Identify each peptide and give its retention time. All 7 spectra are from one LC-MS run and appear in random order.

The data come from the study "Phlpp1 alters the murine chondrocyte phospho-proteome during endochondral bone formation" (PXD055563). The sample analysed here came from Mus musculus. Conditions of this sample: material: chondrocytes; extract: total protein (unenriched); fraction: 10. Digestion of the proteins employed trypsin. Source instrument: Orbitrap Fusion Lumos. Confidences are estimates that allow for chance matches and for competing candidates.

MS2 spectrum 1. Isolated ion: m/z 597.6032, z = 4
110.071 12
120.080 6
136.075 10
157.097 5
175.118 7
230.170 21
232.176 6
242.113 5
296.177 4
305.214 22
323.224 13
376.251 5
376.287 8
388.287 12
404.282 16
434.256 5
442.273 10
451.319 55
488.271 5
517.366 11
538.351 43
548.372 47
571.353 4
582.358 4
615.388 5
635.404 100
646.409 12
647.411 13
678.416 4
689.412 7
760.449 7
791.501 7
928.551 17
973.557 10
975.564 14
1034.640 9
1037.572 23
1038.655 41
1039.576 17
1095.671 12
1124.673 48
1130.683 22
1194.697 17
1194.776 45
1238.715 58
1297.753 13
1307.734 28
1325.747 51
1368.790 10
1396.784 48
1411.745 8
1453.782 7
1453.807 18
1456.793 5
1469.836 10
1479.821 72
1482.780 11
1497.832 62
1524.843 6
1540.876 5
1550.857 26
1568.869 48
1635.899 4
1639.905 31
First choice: [TMTpro]-ATPRPTPVNSATAALPSK[TMTpro] [99%]
Marked peaks: [(305.21, "whole tag"), (376.25, "b1"), (451.32, "y1"), (538.35, "y2"), (635.40, "y3"), (928.55, "b6"), (1124.67, "b8"), (1238.72, "b9"), (1297.75, "a10"), (1307.73, "b10-H2O"), (1325.75, "b10"), (1368.79, "a11"), (1396.78, "b11"), (1469.84, "a12"), (1479.82, "b12-H2O"), (1497.83, "b12"), (1540.88, "a13"), (1550.86, "b13-H2O"), (1568.87, "b13"), (1639.91, "b14")]
RT (min): 64.4

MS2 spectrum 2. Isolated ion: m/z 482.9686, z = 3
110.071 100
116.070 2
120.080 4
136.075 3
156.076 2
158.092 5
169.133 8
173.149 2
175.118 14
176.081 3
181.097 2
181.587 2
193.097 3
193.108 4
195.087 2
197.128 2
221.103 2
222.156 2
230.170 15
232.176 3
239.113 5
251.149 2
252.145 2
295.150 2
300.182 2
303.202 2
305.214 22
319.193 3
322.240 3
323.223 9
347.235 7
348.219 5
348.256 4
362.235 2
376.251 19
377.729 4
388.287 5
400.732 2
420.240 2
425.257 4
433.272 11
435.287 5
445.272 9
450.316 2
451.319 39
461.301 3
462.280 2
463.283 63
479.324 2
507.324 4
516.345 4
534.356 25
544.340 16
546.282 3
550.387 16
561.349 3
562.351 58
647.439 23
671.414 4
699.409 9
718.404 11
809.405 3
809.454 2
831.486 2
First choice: [TMTpro]-ASVHTPVK[TMTpro] [99%]
Marked peaks: [(110.07, "imm H"), (169.13, "int(PV-CO)"), (197.13, "int(PV)"), (221.10, "int(HT-H2O)"), (239.11, "int(HT)"), (305.21, "whole tag"), (348.26, "a1"), (376.25, "b1"), (400.73, "b5^2"), (435.29, "a2"), (445.27, "b2-H2O"), (451.32, "y1"), (463.28, "b2"), (534.36, "a3"), (544.34, "b3-H2O"), (550.39, "y2"), (562.35, "b3"), (647.44, "y3"), (671.41, "a4"), (699.41, "b4")]
RT (min): 45.4

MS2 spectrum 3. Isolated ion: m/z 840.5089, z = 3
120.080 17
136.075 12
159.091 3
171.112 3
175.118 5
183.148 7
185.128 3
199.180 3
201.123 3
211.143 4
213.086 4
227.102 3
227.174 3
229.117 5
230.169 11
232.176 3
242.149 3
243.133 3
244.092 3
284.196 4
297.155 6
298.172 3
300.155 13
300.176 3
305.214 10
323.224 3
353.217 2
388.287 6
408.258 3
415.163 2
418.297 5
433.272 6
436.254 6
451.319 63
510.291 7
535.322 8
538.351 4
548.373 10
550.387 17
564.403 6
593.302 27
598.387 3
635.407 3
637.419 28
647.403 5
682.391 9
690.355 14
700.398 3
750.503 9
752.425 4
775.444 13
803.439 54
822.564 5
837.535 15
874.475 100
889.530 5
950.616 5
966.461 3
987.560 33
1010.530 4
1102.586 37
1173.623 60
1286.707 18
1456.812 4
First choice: [TMTpro]-QC[Carbamidomethyl]PLALDAILGLLSLSVK[TMTpro] [99%]
Marked peaks: [(171.11, "int(LG)"), (183.15, "int(PL-CO)"), (185.13, "int(LA)"), (199.18, "int(IL-CO)"), (201.12, "int(LS)"), (211.14, "int(PL)"), (227.17, "int(IL)"), (229.12, "int(LD)"), (284.20, "int(ILG)"), (300.16, "int(ALD)"), (305.21, "whole tag"), (433.27, "b1"), (451.32, "y1"), (510.29, "int(PLALD)"), (550.39, "y2"), (593.30, "b2"), (637.42, "y3"), (690.36, "b3"), (750.50, "y4"), (775.44, "a4"), (803.44, "b4"), (837.54, "y5"), (874.48, "b5"), (950.62, "y6"), (987.56, "b6"), (1102.59, "b7"), (1173.62, "b8"), (1286.71, "b9"), (1456.81, "b11")]
RT (min): 134.3

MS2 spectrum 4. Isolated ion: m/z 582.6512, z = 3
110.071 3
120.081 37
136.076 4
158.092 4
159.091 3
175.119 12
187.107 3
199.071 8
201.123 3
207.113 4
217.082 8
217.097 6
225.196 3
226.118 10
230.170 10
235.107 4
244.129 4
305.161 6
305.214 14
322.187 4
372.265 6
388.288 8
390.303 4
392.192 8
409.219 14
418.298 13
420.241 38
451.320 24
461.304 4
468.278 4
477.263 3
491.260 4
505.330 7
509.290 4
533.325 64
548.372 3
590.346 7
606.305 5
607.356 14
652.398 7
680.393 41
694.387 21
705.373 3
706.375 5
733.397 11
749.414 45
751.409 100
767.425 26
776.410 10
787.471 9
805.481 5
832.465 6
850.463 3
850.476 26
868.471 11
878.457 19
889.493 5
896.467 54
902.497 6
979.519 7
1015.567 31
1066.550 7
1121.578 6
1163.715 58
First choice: [TMTpro]-DIFSEVGSVVSFR [99%]
Marked peaks: [(120.08, "imm F"), (158.09, "y1-NH3"), (175.12, "y1"), (187.11, "int(SV)"), (199.07, "int(SE-H2O)"), (207.11, "int(FS-CO)"), (217.08, "int(SE)"), (217.10, "int(FS-H2O)"), (226.12, "int(VGS-H2O)"), (235.11, "int(FS)"), (244.13, "int(VGS)"), (305.16, "y2-NH3"), (305.21, "whole tag"), (322.19, "y2"), (392.19, "y3-NH3"), (409.22, "y3"), (420.24, "b1"), (491.26, "y4-NH3"), (505.33, "a2"), (533.33, "b2"), (607.36, "y5"), (652.40, "a3"), (680.39, "b3"), (694.39, "y6"), (733.40, "y7-H2O"), (749.41, "b4-H2O"), (751.41, "y7"), (767.43, "b4"), (832.47, "y8-H2O"), (850.48, "y8"), (868.47, "a5"), (878.46, "b5-H2O"), (896.47, "b5"), (979.52, "y9"), (1066.55, "y10"), (1121.58, "b8-H2O")]
RT (min): 115.8

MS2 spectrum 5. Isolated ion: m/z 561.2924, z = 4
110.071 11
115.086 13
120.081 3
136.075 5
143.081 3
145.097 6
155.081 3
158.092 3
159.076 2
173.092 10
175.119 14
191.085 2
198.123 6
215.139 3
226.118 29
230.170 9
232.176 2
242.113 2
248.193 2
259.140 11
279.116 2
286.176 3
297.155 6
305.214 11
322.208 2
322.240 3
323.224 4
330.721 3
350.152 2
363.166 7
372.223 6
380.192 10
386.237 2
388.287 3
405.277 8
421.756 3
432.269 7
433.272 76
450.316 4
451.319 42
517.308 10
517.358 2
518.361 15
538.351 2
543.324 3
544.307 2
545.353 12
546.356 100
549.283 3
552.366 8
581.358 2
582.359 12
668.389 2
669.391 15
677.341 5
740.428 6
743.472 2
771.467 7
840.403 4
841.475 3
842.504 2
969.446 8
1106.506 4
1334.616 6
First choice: [TMTpro]-EDQYEHLDAADVTK[TMTpro] [99%]
Marked peaks: [(110.07, "imm H"), (136.08, "imm Y"), (305.21, "whole tag"), (451.32, "y1"), (549.28, "b2"), (552.37, "y2"), (677.34, "b3"), (840.40, "b4"), (969.45, "b5"), (1106.51, "b6"), (1334.62, "b8")]
Apparently also in the isolation window: [TMTpro]-QIPQATASMK[TMTpro] (3+), giving b2 546.36, y2 582.36, y3 669.39, y4 740.43, b4 771.47, y5 841.48, b5 842.50
RT (min): 65.0

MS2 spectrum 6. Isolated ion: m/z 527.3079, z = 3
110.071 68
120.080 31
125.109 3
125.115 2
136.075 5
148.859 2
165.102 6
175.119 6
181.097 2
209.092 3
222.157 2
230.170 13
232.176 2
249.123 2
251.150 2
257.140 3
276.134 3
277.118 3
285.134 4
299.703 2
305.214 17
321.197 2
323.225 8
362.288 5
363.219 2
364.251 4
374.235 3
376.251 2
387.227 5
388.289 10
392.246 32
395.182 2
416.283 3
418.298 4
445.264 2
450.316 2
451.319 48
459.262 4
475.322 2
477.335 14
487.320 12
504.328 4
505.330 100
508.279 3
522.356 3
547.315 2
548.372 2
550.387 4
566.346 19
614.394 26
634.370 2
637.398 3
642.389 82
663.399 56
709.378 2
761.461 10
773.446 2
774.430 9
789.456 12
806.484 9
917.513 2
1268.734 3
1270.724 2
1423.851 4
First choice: [TMTpro]-SLHFQPDK[TMTpro] [99%]
Marked peaks: [(110.07, "imm H"), (120.08, "imm F"), (251.15, "int(LH)"), (257.14, "int(HF-CO)"), (276.13, "int(FQ)"), (285.13, "int(HF)"), (305.21, "whole tag"), (364.25, "a1"), (387.23, "y4-H2O^2"), (392.25, "b1"), (451.32, "y1"), (459.26, "b5^2"), (477.34, "a2"), (487.32, "b2-H2O"), (505.33, "b2"), (566.35, "y2"), (614.39, "a3"), (642.39, "b3"), (663.40, "y3"), (761.46, "a4"), (773.45, "y4-H2O"), (774.43, "y4-NH3"), (789.46, "b4"), (917.51, "b5")]
RT (min): 61.6

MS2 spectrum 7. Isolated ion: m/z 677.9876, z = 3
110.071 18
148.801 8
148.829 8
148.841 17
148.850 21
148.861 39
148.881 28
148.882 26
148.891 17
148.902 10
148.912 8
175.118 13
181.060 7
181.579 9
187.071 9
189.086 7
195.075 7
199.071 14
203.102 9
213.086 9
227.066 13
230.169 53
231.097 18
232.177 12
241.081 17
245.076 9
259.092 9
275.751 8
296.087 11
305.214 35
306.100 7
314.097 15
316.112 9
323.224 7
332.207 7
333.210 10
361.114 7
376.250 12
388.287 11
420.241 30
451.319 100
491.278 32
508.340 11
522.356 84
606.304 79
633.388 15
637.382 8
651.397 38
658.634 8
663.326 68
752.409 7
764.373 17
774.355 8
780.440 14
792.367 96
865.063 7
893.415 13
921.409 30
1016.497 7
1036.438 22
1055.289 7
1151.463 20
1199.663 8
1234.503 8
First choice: [TMTpro]-DADGEEDDTEEAK[TMTpro] [99%]
Marked peaks: [(187.07, "int(AD)"), (203.10, "int(TE-CO)"), (213.09, "int(TE-H2O)"), (227.07, "int(ED-H2O)"), (231.10, "int(TE)"), (241.08, "int(EE-H2O)"), (245.08, "int(ED)"), (259.09, "int(EE)"), (305.21, "whole tag"), (316.11, "int(GEE)"), (420.24, "b1"), (451.32, "y1"), (491.28, "b2"), (522.36, "y2"), (606.30, "b3"), (633.39, "y3-H2O"), (651.40, "y3"), (663.33, "b4"), (764.37, "a5"), (774.36, "b5-H2O"), (780.44, "y4"), (792.37, "b5"), (893.42, "a6"), (921.41, "b6"), (1036.44, "b7"), (1151.46, "b8"), (1234.50, "b9-H2O")]
RT (min): 40.5